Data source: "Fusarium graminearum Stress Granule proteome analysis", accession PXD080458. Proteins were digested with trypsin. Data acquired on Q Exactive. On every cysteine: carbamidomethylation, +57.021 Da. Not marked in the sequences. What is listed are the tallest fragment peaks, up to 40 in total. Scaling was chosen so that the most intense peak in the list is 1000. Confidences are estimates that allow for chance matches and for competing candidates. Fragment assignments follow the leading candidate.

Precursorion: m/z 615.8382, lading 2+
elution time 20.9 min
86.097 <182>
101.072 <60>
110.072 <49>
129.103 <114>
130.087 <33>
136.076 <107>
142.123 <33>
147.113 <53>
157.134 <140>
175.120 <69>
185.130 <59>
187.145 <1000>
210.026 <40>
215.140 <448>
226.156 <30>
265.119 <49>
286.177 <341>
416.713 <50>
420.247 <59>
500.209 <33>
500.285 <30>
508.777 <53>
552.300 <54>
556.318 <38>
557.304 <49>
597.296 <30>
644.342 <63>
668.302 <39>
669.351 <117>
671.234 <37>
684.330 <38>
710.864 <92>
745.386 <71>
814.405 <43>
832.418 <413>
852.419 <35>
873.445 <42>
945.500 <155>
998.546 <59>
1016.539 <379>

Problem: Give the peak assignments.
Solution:
- y1 +K, 147.11
- y4 +SSV, 420.25
- y5 +H, 557.30
- y6 +S, 644.34
- y7 +T, 745.39
- y8 +S, 832.42
- y8++, 416.71
- y9 +I, 945.50
- y10 +A, 1016.54
- y10++, 508.78
- b2 +TI, 215.14
- b3 +A, 286.18
- y1-H2O, 129.10
- y1-NH3, 130.09
- y8-H2O, 814.41
- a2, 187.15
- int(IA-CO), 157.13
- int(IA), 185.13
- immonium L/I, 86.10
- immonium H, 110.07

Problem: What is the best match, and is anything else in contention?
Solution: TIAISTSHSSVK [0.99]

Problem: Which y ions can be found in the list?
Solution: y1, y4, y5, y6, y7, y8, y9 and y10.